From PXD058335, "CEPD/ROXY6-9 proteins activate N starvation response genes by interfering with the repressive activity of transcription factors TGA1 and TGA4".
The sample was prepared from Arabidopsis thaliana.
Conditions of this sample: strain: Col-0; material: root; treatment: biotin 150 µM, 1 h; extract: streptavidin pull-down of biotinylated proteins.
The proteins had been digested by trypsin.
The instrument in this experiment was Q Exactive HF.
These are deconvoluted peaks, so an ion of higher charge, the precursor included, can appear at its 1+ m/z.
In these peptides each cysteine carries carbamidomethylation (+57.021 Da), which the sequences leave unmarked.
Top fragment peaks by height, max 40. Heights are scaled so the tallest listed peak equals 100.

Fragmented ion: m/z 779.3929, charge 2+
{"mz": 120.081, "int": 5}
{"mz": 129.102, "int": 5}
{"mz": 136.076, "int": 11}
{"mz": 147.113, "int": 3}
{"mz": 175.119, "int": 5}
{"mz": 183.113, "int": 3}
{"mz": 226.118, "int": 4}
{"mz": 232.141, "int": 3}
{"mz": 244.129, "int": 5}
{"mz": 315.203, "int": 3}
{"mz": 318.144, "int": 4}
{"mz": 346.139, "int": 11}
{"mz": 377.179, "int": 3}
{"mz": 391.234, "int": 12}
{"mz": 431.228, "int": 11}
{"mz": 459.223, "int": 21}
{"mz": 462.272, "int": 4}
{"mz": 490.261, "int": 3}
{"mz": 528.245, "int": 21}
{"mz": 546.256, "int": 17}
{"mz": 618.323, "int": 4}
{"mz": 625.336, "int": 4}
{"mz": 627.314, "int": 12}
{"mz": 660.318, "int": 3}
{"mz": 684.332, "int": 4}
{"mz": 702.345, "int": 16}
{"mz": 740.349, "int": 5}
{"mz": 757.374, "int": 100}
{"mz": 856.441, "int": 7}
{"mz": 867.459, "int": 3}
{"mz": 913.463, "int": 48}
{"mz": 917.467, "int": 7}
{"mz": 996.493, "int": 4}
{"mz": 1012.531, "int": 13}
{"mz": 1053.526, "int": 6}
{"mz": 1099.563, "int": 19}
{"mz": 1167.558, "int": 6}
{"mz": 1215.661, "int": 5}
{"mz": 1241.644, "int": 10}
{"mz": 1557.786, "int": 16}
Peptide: (pyro)-QAYLSVGVPGSFHGR - 99%
Formula: C71H104N20O20
Theoretical neutral mass: 1556.7736 Da
Precursor mass error: -1.5 ppm
Bond coverage: 9 of 14
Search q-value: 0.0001
Identified fragments:
120.081: F immonium
136.076: Y immonium
175.119: y(1)
226.118: int SVG-H2O
232.141: y(2)
244.129: int SVG
318.144: a(3)
346.139: b(3)
431.228: a(4)
459.223: b(4)
528.245: b(5)-H2O
546.256: b(5)
627.314: b(6)-H2O
660.318: y(6)
684.332: b(7)-H2O
702.345: b(7)
740.349: y(7)-NH3
757.374: y(7)
856.441: y(8)
913.463: y(9)
1012.531: y(10)
1099.563: y(11)
1557.786: p